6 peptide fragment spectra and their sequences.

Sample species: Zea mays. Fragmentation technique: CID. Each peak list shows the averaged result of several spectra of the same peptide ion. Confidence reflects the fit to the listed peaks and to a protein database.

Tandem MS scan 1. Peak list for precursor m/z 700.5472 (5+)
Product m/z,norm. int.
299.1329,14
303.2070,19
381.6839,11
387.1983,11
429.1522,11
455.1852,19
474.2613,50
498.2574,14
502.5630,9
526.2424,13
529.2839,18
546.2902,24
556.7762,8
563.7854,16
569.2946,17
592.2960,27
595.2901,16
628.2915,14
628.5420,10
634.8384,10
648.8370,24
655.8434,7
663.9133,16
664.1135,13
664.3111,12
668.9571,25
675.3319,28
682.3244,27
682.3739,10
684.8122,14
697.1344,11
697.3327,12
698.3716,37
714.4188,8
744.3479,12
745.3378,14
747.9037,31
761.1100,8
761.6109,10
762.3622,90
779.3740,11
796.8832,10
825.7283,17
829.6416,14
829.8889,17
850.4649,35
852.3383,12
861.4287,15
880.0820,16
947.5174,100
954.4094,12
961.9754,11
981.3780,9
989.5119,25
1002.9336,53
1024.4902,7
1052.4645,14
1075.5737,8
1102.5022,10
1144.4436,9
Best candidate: ALMAAHSPPLHGLVVPSEDAHQSEYVSEQDKR, 99%
PTMs: none
Calculated mass: 3497.6998 Da
Matched intensity: 59%
Bond coverage: 20 of 31
Annotation:
ion	m/z
y2	303.2070
y6++	381.6839
b4	387.1983
internal PSED	429.1522
y12+++	502.5630
y13+++	526.2424
y4	546.2902
b11++	563.7854
b12++	592.2960
b6	595.2901
b13++	648.8370
b7-H2O	664.3111
y17+++	668.9571
y5	675.3319
b7	682.3244
y11++	684.8122
parent-NH3^5	697.1344
parent-NH3^5 M+1	697.3327
b14++	698.3716
y6-H2O	744.3479
y6-NH3	745.3378
b15++	747.9037
y6	762.3622
b8	779.3740
b24+++	825.7283
y7	861.4287
b25+++	880.0820
y16++	954.4094
b19++	961.9754
b10	989.5119
y17++	1002.9336
y8	1024.4902
y18++	1052.4645

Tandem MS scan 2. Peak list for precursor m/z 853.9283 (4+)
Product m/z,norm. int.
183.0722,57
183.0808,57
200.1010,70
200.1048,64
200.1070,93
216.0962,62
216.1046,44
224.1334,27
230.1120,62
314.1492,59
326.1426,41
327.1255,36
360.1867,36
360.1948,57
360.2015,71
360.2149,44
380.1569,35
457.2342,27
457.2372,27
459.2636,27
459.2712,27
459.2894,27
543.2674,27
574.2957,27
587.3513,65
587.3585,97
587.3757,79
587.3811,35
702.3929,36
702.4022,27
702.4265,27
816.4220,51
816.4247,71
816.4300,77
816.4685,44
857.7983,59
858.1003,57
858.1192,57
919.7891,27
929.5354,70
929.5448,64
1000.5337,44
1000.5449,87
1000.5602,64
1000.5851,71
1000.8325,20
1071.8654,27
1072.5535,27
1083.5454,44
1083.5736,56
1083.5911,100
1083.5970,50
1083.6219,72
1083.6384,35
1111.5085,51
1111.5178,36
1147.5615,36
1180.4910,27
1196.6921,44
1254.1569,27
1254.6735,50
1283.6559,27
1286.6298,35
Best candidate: AQNTQLWPNLDRDTSPDSLLM(ox)ALNDKVGAGR, 85%
PTMs: oxidation on M21
Calculated mass: 3411.6841 Da
Matched intensity: 33%
Bond coverage: 13 of 30
Annotation:
ion	m/z
b2-NH3	183.0722
b2	200.1048
b3	314.1492
y4	360.2015
internal NTQL	457.2372
y5	459.2636
b5	543.2674
y11++	574.2957
y6	587.3585
y7	702.3929
y8	816.4300
y24+++	857.7983
y24+++ M+1	858.1192
y25+++	919.7891
y9	929.5354
y10	1000.5602
y29+++	1071.8654
y11-CH4SO	1083.5970
y11	1147.5615
y12-CH4SO	1196.6921

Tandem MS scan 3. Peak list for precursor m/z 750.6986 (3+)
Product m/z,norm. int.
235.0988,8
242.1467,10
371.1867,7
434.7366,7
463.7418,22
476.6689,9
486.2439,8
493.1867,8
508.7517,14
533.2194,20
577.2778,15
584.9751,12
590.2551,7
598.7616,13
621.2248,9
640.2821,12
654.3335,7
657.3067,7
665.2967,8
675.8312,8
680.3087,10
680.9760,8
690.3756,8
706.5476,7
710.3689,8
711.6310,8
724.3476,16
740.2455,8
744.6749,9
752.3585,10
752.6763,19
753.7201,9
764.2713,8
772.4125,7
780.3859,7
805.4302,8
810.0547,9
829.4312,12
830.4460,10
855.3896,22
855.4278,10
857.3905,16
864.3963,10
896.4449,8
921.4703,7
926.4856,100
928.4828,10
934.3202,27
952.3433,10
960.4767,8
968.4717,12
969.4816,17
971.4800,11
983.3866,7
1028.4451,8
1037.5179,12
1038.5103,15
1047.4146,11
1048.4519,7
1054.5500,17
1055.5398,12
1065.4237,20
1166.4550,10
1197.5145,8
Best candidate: DFETSSDTSLLQPGTFYLTK, 90%
PTMs: none
Calculated mass: 2249.0740 Da
Matched intensity: 34%
Bond coverage: 5 of 19
Annotation:
ion	m/z
y8++	463.7418
b4	493.1867
y5-NH3	654.3335
parent-H2O+++	744.6749
b7-H2O	764.2713
y6	772.4125
y7	829.4312
y7 M+1	830.4460
y8	926.4856
b9-H2O	952.3433
y9-NH3	1037.5179
y9-NH3 M+1	1038.5103
y9	1054.5500
y9 M+1	1055.5398
b10-H2O	1065.4237

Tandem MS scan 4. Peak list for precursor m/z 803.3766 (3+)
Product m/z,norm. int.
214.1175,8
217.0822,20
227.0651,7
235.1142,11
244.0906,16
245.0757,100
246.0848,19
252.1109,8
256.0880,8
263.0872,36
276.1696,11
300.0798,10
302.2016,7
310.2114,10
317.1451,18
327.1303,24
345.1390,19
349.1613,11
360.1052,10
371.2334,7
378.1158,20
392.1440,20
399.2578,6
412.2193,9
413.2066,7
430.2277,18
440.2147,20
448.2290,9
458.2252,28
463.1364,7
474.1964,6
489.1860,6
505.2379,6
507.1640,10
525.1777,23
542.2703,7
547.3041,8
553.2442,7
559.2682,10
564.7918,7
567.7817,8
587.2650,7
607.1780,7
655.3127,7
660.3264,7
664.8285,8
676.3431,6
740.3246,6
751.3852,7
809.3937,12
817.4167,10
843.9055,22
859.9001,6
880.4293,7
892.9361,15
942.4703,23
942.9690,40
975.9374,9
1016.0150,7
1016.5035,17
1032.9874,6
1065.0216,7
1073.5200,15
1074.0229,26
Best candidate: AGDTITFKNNAGFPHNVVFDED, 90%
PTMs: none
Calculated mass: 2407.1081 Da
Matched intensity: 73%
Bond coverage: 8 of 21
Annotation:
ion	m/z
internal NV	214.1175
internal DT	217.0822
internal PH	235.1142
b3	244.0906
y2-H2O	245.0757
internal HN	252.1109
y2	263.0872
internal FK	276.1696
a4	317.1451
b4-H2O	327.1303
b4	345.1390
internal PHN	349.1613
y3-H2O	360.1052
y3	378.1158
internal FDE	392.1440
a5	430.2277
b5-H2O	440.2147
internal PHNV	448.2290
b5	458.2252
y4-H2O	507.1640
y4	525.1777
internal PHNVV	547.3041
b6	559.2682
b12-NH3++	587.2650
b13-H2O++	660.3264
b8-NH3	817.4167
b17++	892.9361
b18++	942.4703
b18++ M+1	942.9690
y17++	975.9374
b19++	1016.0150
b19++ M+1	1016.5035
b20-NH3++	1065.0216
b20++	1073.5200
y19-H2O++	1074.0229

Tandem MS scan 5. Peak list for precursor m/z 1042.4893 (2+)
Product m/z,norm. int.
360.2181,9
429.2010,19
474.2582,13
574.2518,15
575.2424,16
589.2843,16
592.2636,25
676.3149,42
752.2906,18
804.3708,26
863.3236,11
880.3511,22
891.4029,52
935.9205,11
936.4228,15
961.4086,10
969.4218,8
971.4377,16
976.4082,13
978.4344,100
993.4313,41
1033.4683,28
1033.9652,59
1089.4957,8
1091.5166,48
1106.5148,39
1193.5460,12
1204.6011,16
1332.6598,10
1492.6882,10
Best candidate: AAANTYC(cam)QLLSSQSDNNVK, 99%
PTMs: carbamidomethylation on C7
Calculated mass: 2082.9640 Da
Matched intensity: 99%
Bond coverage: 14 of 18
Annotation:
ion	m/z
y3	360.2181
b5	429.2010
y4	474.2582
b6-H2O	574.2518
b6-NH3	575.2424
y5	589.2843
b6	592.2636
y6	676.3149
b7	752.2906
y7	804.3708
b8-NH3	863.3236
b8	880.3511
y8	891.4029
y16++	935.9205
y16++ M+1	936.4228
y9-NH3	961.4086
y17++	971.4377
b9-NH3	976.4082
y9	978.4344
b9	993.4313
parent-H2O++	1033.4683
parent-NH3++	1033.9652
b10-NH3	1089.4957
y10	1091.5166
b10	1106.5148
b11	1193.5460
y11	1204.6011
y12	1332.6598
y13	1492.6882

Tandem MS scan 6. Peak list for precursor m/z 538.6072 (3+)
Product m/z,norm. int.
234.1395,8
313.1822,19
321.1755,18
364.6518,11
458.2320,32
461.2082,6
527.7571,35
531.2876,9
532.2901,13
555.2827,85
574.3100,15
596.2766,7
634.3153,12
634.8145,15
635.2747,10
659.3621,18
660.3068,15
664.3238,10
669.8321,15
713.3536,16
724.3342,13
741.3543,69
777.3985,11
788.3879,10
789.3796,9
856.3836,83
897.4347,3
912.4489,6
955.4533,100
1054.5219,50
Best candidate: AGFAGGVVVDWPHSSK, 99%
PTMs: none
Calculated mass: 1612.7998 Da
Matched intensity: 78%
Bond coverage: 11 of 15
Annotation:
ion	m/z
y2	234.1395
internal GGVV	313.1822
y3	321.1755
y4	458.2320
b6	461.2082
y9++	527.7571
y5	555.2827
y12++	634.3153
y12++ M+1	634.8145
y13++	669.8321
y6-NH3	724.3342
y6	741.3543
y7	856.3836
y8	955.4533
y9	1054.5219